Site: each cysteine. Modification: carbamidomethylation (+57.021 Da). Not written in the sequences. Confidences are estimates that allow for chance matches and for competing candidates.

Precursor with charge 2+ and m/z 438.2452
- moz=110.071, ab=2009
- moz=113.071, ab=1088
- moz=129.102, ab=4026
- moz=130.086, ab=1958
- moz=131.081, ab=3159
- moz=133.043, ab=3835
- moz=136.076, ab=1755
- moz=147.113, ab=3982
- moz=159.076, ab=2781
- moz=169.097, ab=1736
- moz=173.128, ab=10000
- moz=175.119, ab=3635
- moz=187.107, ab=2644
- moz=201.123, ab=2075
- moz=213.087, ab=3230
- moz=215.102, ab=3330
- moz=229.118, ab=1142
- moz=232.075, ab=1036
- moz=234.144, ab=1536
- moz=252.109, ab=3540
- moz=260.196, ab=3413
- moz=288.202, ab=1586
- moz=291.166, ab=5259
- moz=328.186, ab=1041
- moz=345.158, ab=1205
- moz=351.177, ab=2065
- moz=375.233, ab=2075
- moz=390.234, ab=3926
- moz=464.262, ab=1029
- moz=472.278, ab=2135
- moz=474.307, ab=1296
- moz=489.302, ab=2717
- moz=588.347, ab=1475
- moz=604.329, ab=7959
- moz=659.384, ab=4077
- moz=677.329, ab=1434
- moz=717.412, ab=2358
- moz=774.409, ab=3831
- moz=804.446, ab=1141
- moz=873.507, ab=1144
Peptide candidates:
- ASIDVVGSK (confidence 99%)
Mods: none
Error: -0.2 ppm
Matched intensity: 43%
Cleavage: one end was not made by the enzyme
Peak labels:
- moz=110.071, ab=2009, id=?
- moz=113.071, ab=1088, id=?
- moz=129.102, ab=4026, id=y1-H2O
- moz=130.086, ab=1958, id=y1-NH3
- moz=131.081, ab=3159, id=a2
- moz=133.043, ab=3835, id=?
- moz=136.076, ab=1755, id=?
- moz=147.113, ab=3982, id=y1
- moz=159.076, ab=2781, id=b2
- moz=169.097, ab=1736, id=?
- moz=173.128, ab=10000, id=?
- moz=175.119, ab=3635, id=?
- moz=187.107, ab=2644, id=y4-NH3(2+)
- moz=201.123, ab=2075, id=?
- moz=213.087, ab=3230, id=?
- moz=215.102, ab=3330, id=?
- moz=229.118, ab=1142, id=?
- moz=232.075, ab=1036, id=?
- moz=234.144, ab=1536, id=y2
- moz=252.109, ab=3540, id=?
- moz=260.196, ab=3413, id=?
- moz=288.202, ab=1586, id=?
- moz=291.166, ab=5259, id=y3
- moz=328.186, ab=1041, id=internal IDV
- moz=345.158, ab=1205, id=?
- moz=351.177, ab=2065, id=?
- moz=375.233, ab=2075, id=?
- moz=390.234, ab=3926, id=y4
- moz=464.262, ab=1029, id=?
- moz=472.278, ab=2135, id=y5-NH3
- moz=474.307, ab=1296, id=?
- moz=489.302, ab=2717, id=y5
- moz=588.347, ab=1475, id=?
- moz=604.329, ab=7959, id=y6
- moz=659.384, ab=4077, id=?
- moz=677.329, ab=1434, id=?
- moz=717.412, ab=2358, id=y7
- moz=774.409, ab=3831, id=?
- moz=804.446, ab=1141, id=y8
- moz=873.507, ab=1144, id=?

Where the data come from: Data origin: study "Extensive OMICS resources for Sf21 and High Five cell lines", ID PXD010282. The study covers Spodoptera frugiperda and Trichoplusia ni. Sample conditions: strain: Sf21; material: cells; extract: tryptic peptides, high pH reversed-phase prefractionated; method: MaxQuant Andromeda peak list, HCD FTMS. The digesting enzyme was trypsin. Fragment peaks have been charge-reduced to 1+ wherever their charge could be determined.